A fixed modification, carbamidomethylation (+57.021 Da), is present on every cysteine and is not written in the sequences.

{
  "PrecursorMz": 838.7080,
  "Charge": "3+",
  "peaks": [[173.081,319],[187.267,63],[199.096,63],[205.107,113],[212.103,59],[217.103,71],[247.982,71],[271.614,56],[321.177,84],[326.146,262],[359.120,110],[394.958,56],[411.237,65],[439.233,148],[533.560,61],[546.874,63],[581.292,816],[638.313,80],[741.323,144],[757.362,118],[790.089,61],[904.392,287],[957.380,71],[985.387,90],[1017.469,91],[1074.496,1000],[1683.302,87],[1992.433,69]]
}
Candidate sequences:
1) EDNWFFYPGGNIGLYCPYSSK - 0.90
Chemical formula: C118H156N26O34S | Monoisotopic mass: 2513.0998 Da | Precursor error: +0.9 ppm | Share of listed intensity explained: 66% | Bond coverage: 7 of 20 | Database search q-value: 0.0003 | Source protein: Reelin (RELN, P78509) | Residues: 1967-1987
Peak assignments:
| m/z | ion |
|---|---|
| 321.18 | y3 |
| 581.29 | y5 |
| 741.32 | y6 |
| 904.39 | y7 |
| 1017.47 | y8 |
| 1074.50 | y9 |
| 359.12 | b3 |
| 212.10 | internal-PGG |
| 326.15 | internal-PGGN |
| 439.23 | internal-PGGNI |

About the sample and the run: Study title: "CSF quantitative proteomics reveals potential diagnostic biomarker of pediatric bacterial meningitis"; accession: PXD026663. Sample origin: Homo sapiens. The sample: material: cerebrospinal fluid. Peptides were generated by digestion with trypsin. Acquisition was done on Q Exactive. Peaks come from MaxQuant's processed lists, in which most multiply charged fragments are given as 1+.